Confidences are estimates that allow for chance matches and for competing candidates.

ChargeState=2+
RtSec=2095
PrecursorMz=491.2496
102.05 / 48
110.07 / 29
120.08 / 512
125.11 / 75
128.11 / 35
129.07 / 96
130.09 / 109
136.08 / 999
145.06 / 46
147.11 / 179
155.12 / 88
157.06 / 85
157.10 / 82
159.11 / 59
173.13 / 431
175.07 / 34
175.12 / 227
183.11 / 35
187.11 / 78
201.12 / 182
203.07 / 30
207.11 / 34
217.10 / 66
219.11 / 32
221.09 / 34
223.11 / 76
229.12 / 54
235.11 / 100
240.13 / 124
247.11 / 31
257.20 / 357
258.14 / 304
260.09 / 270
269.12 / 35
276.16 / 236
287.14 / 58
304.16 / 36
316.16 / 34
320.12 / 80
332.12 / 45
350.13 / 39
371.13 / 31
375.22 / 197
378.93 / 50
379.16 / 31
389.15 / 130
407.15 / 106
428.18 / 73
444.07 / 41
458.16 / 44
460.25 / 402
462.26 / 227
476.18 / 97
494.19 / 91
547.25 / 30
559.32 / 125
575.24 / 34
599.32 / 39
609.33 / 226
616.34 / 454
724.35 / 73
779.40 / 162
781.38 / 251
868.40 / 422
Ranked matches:
#1 LSGDFSVEK, confident, 99%
Calculated monoisotopic mass: 980.4815 Da | Explained intensity: 46% | Cleavages seen: 8 of 8 | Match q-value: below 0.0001 | From protein: Translation initiation factor IF-3 (infC, A0A0B7H244) | Stretches of unproven order: none
Peak annotations: 120.08 = immonium F | 173.13 = a2 | 868.40 = y8 | 258.14 = b3 | 260.09 = internal SGD | 781.38 = y7 | 276.16 = y2 | 462.26 = y4 | 609.33 = y5 | 375.22 = y3 | 201.12 = b2 | 147.11 = y1 | 240.13 = b3-H2O | 130.09 = y1-NH3 | 407.15 = internal SGDF | 320.12 = internal GDF | 724.35 = y6 | 102.05 = immonium E | 332.12 = internal DFS-H2O | 350.13 = internal DFS | 183.11 = b2-H2O

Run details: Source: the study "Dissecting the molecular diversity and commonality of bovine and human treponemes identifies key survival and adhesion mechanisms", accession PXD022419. Experimental condition: material: cell pellet. Digestion of the proteins employed trypsin. Note that the instrument was Q Exactive.